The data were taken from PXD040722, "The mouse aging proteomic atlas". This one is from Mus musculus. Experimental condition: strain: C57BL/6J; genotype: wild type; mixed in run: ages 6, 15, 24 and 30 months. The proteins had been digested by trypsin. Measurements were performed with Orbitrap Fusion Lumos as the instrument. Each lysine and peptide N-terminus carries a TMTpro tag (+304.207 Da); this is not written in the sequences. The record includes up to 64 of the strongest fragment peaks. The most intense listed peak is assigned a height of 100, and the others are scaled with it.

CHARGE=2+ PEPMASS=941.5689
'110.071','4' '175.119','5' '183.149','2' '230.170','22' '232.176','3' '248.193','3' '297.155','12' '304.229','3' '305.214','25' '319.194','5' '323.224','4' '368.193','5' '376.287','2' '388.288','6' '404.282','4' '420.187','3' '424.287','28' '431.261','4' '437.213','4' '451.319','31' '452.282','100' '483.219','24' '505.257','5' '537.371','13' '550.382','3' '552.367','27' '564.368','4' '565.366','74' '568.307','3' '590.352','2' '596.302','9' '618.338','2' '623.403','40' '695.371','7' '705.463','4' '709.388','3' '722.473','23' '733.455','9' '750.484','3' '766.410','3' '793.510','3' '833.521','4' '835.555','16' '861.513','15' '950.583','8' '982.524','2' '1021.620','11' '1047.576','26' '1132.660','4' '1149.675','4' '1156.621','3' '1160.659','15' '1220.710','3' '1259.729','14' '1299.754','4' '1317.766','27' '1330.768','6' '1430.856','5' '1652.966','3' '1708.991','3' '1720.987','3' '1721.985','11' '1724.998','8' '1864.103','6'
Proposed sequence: FLPAQADIVATK (confident, 99%)
PTMs: only the fixed ones; Mass error: +0.6 ppm; Backbone bonds with an ion: 11 of 11; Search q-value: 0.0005; Organism: Mus musculus; Observed mass: 1881.123 Da; Specificity: one end was not made by the enzyme
Fragment matches: 297.155 -> int(PAQ); 305.214 -> whole tag; 368.193 -> int(PAQA); 424.287 -> a1; 451.319 -> y1; 452.282 -> b1; 483.219 -> int(PAQAD); 537.371 -> a2; 552.367 -> y2; 565.366 -> b2; 596.302 -> int(PAQADI); 623.403 -> y3; 705.463 -> a4; 722.473 -> y4; 733.455 -> b4; 833.521 -> a5; 835.555 -> y5; 861.513 -> b5; 950.583 -> y6; 1021.620 -> y7; 1047.576 -> b7; 1132.660 -> y8-NH3; 1149.675 -> y8; 1160.659 -> b8; 1220.710 -> y9; 1259.729 -> b9; 1299.754 -> y10-H2O; 1317.766 -> y10; 1330.768 -> b10; 1430.856 -> y11